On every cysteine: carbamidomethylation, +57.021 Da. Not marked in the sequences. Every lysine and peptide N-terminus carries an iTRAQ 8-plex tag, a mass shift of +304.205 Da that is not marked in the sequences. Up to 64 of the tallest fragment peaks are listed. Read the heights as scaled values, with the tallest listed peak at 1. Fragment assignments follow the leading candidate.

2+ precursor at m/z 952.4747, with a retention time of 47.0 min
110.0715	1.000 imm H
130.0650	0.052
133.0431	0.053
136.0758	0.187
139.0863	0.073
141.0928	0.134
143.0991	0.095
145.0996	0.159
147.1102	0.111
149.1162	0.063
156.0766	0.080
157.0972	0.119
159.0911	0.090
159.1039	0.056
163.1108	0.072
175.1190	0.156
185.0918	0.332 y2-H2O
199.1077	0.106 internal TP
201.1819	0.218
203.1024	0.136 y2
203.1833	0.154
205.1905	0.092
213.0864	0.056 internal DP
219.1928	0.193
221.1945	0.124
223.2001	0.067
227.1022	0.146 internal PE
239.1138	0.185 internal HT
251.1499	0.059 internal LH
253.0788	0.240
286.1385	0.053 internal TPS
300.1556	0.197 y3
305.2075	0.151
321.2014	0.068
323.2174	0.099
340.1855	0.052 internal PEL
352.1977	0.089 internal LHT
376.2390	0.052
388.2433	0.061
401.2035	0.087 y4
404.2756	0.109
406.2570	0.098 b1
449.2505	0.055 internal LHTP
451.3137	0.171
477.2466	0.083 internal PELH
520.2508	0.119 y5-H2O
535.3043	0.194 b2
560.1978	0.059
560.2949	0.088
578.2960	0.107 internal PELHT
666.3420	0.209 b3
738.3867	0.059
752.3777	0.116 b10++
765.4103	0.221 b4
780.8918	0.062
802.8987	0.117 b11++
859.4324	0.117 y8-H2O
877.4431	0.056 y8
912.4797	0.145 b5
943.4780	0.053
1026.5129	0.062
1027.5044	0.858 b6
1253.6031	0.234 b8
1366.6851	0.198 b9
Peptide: TEMVFDPELHTPSP - 99%
Theoretical neutral mass: 1902.9340 Da
Precursor mass error: +0.4 ppm
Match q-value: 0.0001
From protein: Uncharacterized protein (C7M84_016195, A0A423SNP5)
Position in protein: 42-55
Protein's organism: Penaeus vannamei
Specificity: one end was not made by the enzyme

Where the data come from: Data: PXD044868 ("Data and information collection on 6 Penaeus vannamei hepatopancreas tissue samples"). Organism of origin: Penaeus vannamei. Sample details: material: hepatopancreas; treatment: white spot syndrome virus infection; time: 12 h post infection. Digest: trypsin. Instrument: Q Exactive HF.